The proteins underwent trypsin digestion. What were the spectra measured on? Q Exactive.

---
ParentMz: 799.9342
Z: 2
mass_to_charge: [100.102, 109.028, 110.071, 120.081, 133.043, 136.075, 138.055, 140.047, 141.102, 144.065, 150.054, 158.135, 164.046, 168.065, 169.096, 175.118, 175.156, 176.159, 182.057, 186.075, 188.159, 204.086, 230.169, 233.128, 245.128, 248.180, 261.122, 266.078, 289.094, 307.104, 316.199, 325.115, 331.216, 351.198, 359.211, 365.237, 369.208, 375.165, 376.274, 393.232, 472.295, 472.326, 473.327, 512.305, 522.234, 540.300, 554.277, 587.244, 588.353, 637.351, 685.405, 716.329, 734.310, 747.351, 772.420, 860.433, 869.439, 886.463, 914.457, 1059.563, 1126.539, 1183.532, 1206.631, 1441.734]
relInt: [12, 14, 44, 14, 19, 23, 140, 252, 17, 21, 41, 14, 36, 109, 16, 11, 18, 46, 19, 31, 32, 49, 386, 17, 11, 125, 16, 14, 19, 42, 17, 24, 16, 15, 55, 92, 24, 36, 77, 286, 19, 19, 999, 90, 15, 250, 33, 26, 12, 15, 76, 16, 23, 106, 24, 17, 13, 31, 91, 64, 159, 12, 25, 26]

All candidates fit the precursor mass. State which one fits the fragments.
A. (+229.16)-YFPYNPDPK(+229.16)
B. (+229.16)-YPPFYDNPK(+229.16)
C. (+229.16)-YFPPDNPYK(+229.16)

A

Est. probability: 99%
Ions assigned: 120.081: F immonium, 136.075: Y immonium, 230.169: whole tag, 233.128: internal PY-CO, 245.128: internal FP, 261.122: internal PY, 365.237: a1, 375.165: internal PYN, 376.274: y1, 393.232: b1, 473.327: y2, 512.305: a2, 522.234: internal FPYN, 540.300: b2, 587.244: internal PYNPD, 588.353: y3, 637.351: b3, 685.405: y4, 886.463: a5, 914.457: b5, 1059.563: y7, 1126.539: b7, 1206.631: y8